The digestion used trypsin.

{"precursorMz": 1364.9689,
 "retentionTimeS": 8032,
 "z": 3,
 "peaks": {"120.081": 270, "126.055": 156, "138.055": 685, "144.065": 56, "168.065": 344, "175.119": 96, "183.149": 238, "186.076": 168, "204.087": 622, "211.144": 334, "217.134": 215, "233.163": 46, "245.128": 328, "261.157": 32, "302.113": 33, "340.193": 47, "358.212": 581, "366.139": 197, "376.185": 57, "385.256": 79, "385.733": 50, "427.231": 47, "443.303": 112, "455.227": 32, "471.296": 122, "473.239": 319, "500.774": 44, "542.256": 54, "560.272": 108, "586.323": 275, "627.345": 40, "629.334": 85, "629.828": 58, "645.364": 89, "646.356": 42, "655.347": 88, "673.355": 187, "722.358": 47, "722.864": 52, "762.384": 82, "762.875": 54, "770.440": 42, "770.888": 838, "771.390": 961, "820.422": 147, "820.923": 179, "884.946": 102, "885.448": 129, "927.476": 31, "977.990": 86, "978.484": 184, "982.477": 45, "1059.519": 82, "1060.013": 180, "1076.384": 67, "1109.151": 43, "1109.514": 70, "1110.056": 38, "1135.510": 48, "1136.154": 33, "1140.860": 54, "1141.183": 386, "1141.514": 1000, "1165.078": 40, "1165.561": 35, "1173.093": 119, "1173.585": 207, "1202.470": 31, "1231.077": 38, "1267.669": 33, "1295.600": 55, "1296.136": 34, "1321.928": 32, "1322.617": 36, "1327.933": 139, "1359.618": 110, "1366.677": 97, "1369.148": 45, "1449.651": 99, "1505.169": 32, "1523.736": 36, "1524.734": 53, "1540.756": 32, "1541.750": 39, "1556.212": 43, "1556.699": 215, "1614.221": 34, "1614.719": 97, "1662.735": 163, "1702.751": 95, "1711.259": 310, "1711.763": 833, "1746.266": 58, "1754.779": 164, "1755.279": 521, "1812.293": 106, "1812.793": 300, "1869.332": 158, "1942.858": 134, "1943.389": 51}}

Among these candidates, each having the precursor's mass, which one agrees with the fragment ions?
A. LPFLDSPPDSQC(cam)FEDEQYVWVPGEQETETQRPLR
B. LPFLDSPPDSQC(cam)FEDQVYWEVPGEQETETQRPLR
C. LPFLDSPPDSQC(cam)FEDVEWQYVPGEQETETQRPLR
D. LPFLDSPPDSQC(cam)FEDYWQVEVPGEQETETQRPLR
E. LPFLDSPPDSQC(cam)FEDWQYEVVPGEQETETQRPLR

B = LPFLDSPPDSQC(cam)FEDQVYWEVPGEQETETQRPLR. How many b and y ions match? 17 for A, 20 for B, 17 for C, 18 for D and 17 for E.

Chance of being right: 99%
Explained peaks: y13(2+)+i 771.390; y13(2+) 770.888; b3 358.212; b2 211.144; internal PFLD 473.239; b5 586.323; imm. F 120.081; a2 183.149; y19(2+)+i 1173.585; b6 673.355; y16(2+)+i 978.484; y17(2+)+i 1060.013; y14(2+)+i 820.923; y14(2+) 820.422; y15(2+)+i 885.448; b4 471.296; y19(2+) 1173.093; a4 443.303; internal PFLDS 560.272; y15(2+) 884.946; y1 175.119; a6 645.364; b6-H2O 655.347; y16(2+) 977.990; y10(2+) 629.334; y13-NH3(2+) 762.384; y17(2+) 1059.519; y3 385.256; internal FLD 376.185; y13-NH3+i 1524.734; y12(2+)+i 722.864; y6(2+) 385.733; y12(2+) 722.358; b9 982.477; y8(2+) 500.774; y25(2+) 1556.212; y13+i 1541.750; y13-NH3 1523.736; y13 1540.756